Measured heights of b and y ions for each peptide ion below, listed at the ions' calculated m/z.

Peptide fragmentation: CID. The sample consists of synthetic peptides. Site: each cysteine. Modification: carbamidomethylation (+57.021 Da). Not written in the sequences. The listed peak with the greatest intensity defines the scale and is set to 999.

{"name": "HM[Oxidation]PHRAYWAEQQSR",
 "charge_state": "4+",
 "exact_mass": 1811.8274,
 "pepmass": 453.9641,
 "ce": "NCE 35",
 "mz": [143.054,175.119,195.608,249.455,259.638,260.110,262.151,285.102,324.159,338.161,359.678,365.836,389.515,390.210,432.214,452.717,455.211,475.216,477.901,510.252,518.268,519.213,546.913,548.251,559.263,569.767,583.769,647.311,648.291,675.314,712.320,716.347,718.348,746.352,776.349,904.427,909.415],
 "intensity": [9,45,11,1,148,148,240,22,81,10,43,144,347,898,58,1,4,579,6,7,999,411,36,194,87,11,718,240,654,1,74,1,19,1,4,1,1],
 "ion": ["b2 2+","y1","y3 2+","b6 3+","y4 2+","b4 2+","y2","b2","y5 2+","b5 2+","y6 2+","b8 3+","b9 3+","y3","y10 3+","y7 2+","b7 2+","b11 3+","y11 3+","y12 3+","y4","b4","b13 3+","b8 2+","y13 3+","y9 2+","b9 2+","y5","b10 2+","b5","b11 2+","y11 2+","y6","b6","b12 2+","y7","b7"]}

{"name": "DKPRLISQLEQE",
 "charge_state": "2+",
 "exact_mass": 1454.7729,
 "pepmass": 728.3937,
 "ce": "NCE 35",
 "mz": [244.129,276.119,341.182,405.162,469.775,497.283,518.246,526.317,558.306,590.838,606.833,610.367,646.304,654.867,670.880,723.451,733.336,810.483,846.420,938.542,959.504,1051.626,1115.605,1180.668,1212.658,1308.727],
 "intensity": [26,120,2,47,18,49,134,56,7,227,187,93,317,999,705,35,9,74,30,374,31,451,13,638,374,6],
 "ion": ["b2","y2","b3","y3","b8 2+","b4","y4","b9 2+","y9 2+","b10 2+","y10 2+","b5","y5","b11 2+","y11 2+","b6","y6","b7","y7","b8","y8","b9","y9","b10","y10","b11"]}

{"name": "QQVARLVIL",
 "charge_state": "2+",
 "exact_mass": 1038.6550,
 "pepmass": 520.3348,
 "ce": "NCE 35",
 "mz": [245.186,257.124,292.169,307.223,344.254,348.711,356.193,392.276,398.245,427.230,454.787,456.305,457.338,583.331,613.440,684.477,696.415,783.545,795.484,908.568,911.604],
 "intensity": [617,62,1,1,29,15,26,11,248,9,999,15,24,15,93,130,33,175,380,43,2],
 "ion": ["y2","b2","b5 2+","y5 2+","y3","b6 2+","b3","y7 2+","b7 2+","b4","b8 2+","y8 2+","y4","b5","y5","y6","b6","y7","b7","b8","y8"]}

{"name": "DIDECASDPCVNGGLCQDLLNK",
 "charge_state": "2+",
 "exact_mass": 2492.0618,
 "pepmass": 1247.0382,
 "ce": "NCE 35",
 "mz": [374.240,473.188,487.324,602.351,616.309,633.218,704.256,730.409,791.288,794.385,890.440,895.414,906.315,930.933,1003.367,1003.524,1010.948,1060.546,1075.469,1117.567,1132.983,1163.398,1189.525,1231.610,1262.466,1330.678,1376.509,1433.531,1490.552,1490.709,1587.762,1603.636,1702.789,1763.667,1789.821,1860.858,1891.726],
 "intensity": [16,10,21,35,4,47,87,26,52,30,136,10,197,47,43,43,86,111,38,222,68,63,14,300,111,77,68,25,56,56,999,80,195,25,115,53,29],
 "ion": ["y3","b4","y4","y5","y11 2+","b5","b6","y6","b7","y14 2+","y7","y16 2+","b8","y17 2+","b9","y8","y18 2+","y9","y19 2+","y10","y20 2+","b10","y21 2+","y11","b11","y12","b12","b13","b14","y13","y14","b15","y15","b16","y16","y17","b17"]}

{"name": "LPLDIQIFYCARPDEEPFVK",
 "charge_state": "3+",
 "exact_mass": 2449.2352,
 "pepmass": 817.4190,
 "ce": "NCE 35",
 "mz": [246.181,310.176,324.228,393.250,439.255,480.737,490.302,552.339,558.788,594.306,619.345,674.322,680.398,745.895,748.388,755.853,793.482,794.421,829.388,863.415,885.930,916.456,940.550,949.959,960.467,1103.614,1116.568,1152.572,1187.605,1263.644,1334.681,1347.636,1490.782,1510.699,1657.768,1702.862,1770.852,1831.905,1960.947],
 "intensity": [10,1,18,15,195,7,173,80,26,27,48,65,128,113,151,241,66,26,489,6,586,64,65,999,107,111,6,75,8,11,9,9,13,9,8,1,2,1,2],
 "ion": ["y2","y5 2+","b3","y3","b4","y8 2+","y4","b5","y9 2+","y10 2+","y5","y11 2+","b6","b12 2+","y6","y12 2+","b7","b13 2+","y13 2+","y7","y14 2+","b15 2+","b8","y15 2+","y8","b9","y9","b19 2+","y10","b10","b11","y11","b12","y12","y13","b14","y14","b15","b16"]}

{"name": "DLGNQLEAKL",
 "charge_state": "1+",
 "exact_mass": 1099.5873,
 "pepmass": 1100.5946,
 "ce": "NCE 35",
 "mz": [331.234,400.183,460.277,528.241,573.361,641.325,701.419,770.368,815.462,841.405,872.484,969.500,985.568],
 "intensity": [11,28,74,148,137,215,66,405,68,751,306,315,999],
 "ion": ["y3","b4","y4","b5","y5","b6","y6","b7","y7","b8","y8","b9","y9"]}

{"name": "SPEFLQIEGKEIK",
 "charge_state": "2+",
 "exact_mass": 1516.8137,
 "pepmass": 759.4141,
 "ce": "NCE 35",
 "mz": [260.197,314.135,352.203,389.239,461.203,472.774,517.334,529.316,574.287,574.356,602.850,629.819,667.372,686.361,702.346,703.398,715.898,815.430,816.483,944.472,944.541,1001.494,1057.625,1129.589,1204.694,1258.631,1333.736,1371.715],
 "intensity": [227,189,5,148,280,34,195,103,965,965,232,179,491,141,288,894,492,249,829,999,999,103,776,130,401,702,100,437],
 "ion": ["y2","b3","y6 2+","y3","b4","y8 2+","y4","y9 2+","b5","y5","y10 2+","b11 2+","y11 2+","b12 2+","b6","y6","y12 2+","b7","y7","b8","y8","b9","y9","b10","y10","b11","y11","b12"]}

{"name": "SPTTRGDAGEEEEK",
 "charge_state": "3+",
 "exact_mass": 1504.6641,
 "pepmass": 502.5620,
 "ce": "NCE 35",
 "mz": [147.113,185.092,203.103,272.148,276.155,286.140,300.659,332.145,358.172,360.656,387.187,393.691,396.175,405.198,422.201,453.688,482.199,486.723,534.241,543.289,551.244,560.249,600.310,610.773,615.765,661.297,663.283,680.287,709.823,715.337,720.305,786.374,791.342,843.396,906.369,963.390,972.438,1101.481,1220.539,1230.523],
 "intensity": [3,174,1,15,65,7,28,8,252,32,19,58,5,11,15,41,43,89,39,12,20,19,20,115,52,999,35,20,89,3,86,14,318,3,5,8,2,2,1,1],
 "ion": ["y1","b2","y3 2+","b5 2+","y2","b3","b6 2+","y5 2+","b7 2+","y6 2+","b4","b8 2+","y7 2+","y3","b9 2+","y8 2+","y9 2+","b10 2+","y4","b5","b11 2+","y10 2+","b6","y11 2+","b12 2+","y12 2+","y5","b13 2+","y13 2+","b7","y6","b8","y7","b9","y8","y9","b10","b11","y11","b12"]}

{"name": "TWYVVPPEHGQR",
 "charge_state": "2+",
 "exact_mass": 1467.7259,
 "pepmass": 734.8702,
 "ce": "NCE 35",
 "mz": [288.134,303.178,360.199,362.180,410.707,451.198,460.241,497.258,509.775,550.266,555.274,591.307,626.300,649.334,684.346,723.353,746.387,820.406,843.440,919.474,972.483,1018.543,1109.542,1166.563,1181.606,1294.621],
 "intensity": [42,3,10,22,45,109,10,21,6,217,4,72,17,193,10,26,4,999,8,136,8,54,16,1,36,7],
 "ion": ["b2","y2","y3","y6 2+","y7 2+","b3","y8 2+","y4","y9 2+","b4","b9 2+","y10 2+","y5","b5","y11 2+","y6","b6","y7","b7","y8","b8","y9","b9","b10","y10","b11"]}

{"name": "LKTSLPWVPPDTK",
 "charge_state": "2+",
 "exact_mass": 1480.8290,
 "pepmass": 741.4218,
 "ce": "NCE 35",
 "mz": [242.186,248.160,328.684,343.234,363.187,421.724,430.266,460.240,463.279,470.250,543.350,557.293,560.332,570.308,617.845,620.832,640.403,656.361,668.369,684.880,826.482,842.441,925.551,939.493,1022.603,1052.578,1119.656,1139.609,1234.683,1240.657,1335.731,1368.752],
 "intensity": [59,94,7,25,16,2,65,23,7,10,326,999,11,7,16,10,27,84,44,70,34,28,840,938,26,44,4,86,272,202,34,1],
 "ion": ["b2","y2","y6 2+","b3","y3","y7 2+","b4","y4","b8 2+","y8 2+","b5","y5","b10 2+","y10 2+","b11 2+","y11 2+","b6","y6","b12 2+","y12 2+","b7","y7","b8","y8","b9","y9","b10","y10","b11","y11","b12","y12"]}

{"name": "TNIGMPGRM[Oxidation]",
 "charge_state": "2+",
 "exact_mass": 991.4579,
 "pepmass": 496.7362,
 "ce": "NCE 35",
 "mz": [166.053,216.098,238.618,304.138,322.154,329.182,379.176,386.203,389.191,414.213,446.212,476.229,517.244,607.269,614.297,664.291,671.318,777.375,827.419,891.418],
 "intensity": [9,313,4,3,3,178,21,55,71,8,30,999,310,150,17,566,3,224,35,1],
 "ion": ["y1","b2","y4 2+","y5 2+","y2","b3","y3","b4","y7 2+","b8 2+","y8 2+","y4","b5","y5","b6","y6","b7","y7","b8","y8"]}

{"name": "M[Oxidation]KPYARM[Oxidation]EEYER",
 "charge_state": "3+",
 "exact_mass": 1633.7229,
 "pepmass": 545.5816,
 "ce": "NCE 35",
 "mz": [175.119,187.099,234.116,268.630,276.138,304.149,304.162,363.159,373.190,382.200,467.225,514.727,520.239,536.254,584.760,596.267,607.291,631.777,666.292,725.310,730.813,744.351,763.392,872.345,910.427,1039.470,1168.513,1262.547,1331.576,1359.600],
 "intensity": [184,4,5,4,999,24,24,5,26,73,348,171,196,259,234,209,39,383,76,66,734,359,22,63,5,4,2,1,1,1],
 "ion": ["y1","b3 2+","y3 2+","b4 2+","b2","b5 2+","y2","y5 2+","b3","b6 2+","y3","y7 2+","b8 2+","b4","b9 2+","y4","b5","y9 2+","b10 2+","y5","b11 2+","y11 2+","b6","y6","b7","b8","b9","y9","b10","y10"]}

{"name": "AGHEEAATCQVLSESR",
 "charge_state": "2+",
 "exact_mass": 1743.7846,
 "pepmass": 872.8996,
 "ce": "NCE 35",
 "mz": [262.151,266.125,391.194,395.167,464.185,478.226,489.737,524.210,528.214,540.261,575.780,591.310,595.247,611.298,634.290,666.284,690.378,740.341,742.328,767.332,808.870,818.437,837.381,927.362,978.467,1055.421,1079.515,1150.552,1154.490,1221.589,1267.574,1350.632,1354.606,1479.674,1483.648,1570.680,1616.733,1673.755],
 "intensity": [59,41,60,117,1,347,9,230,3,2,3,388,392,4,1,456,178,12,3,254,999,202,67,121,472,135,849,827,393,569,493,445,86,277,120,46,2,1],
 "ion": ["y2","b3","y3","b4","b9 2+","y4","y8 2+","b5","b10 2+","y9 2+","y10 2+","y5","b6","y11 2+","b12 2+","b7","y6","y13 2+","b14 2+","b8","y14 2+","y7","y15 2+","b9","y8","b10","y9","y10","b11","y11","b12","y12","b13","y13","b14","b15","y14","y15"]}

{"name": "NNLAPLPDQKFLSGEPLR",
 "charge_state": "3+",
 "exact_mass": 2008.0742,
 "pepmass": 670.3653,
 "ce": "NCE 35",
 "mz": [193.132,229.093,286.164,288.203,329.680,342.177,385.256,386.222,413.214,459.756,510.267,514.298,523.803,546.296,571.320,587.833,619.830,623.351,658.352,676.372,693.872,719.888,720.404,748.399,750.414,771.436,798.941,812.920,835.431,861.446,917.989,918.504,948.023,963.489,1046.599,1091.584,1174.658,1238.653,1351.737,1386.738],
 "intensity": [1,42,1,1,2,150,15,3,125,2,4,7,4,2,26,22,18,16,70,3,37,14,14,5,6,22,999,7,99,1,2,5,2,2,1,2,2,1,1,1],
 "ion": ["y3 2+","b2","y5 2+","y2","y6 2+","b3","y3","y7 2+","b4","y8 2+","b5","y4","y9 2+","b10 2+","y5","y10 2+","b11 2+","b6","y6","b12 2+","y12 2+","b13 2+","b7","b14 2+","y13 2+","y7","y14 2+","b15 2+","b8","b16 2+","b17 2+","y8","y17 2+","b9","y9","b10","y10","b11","b12","y12"]}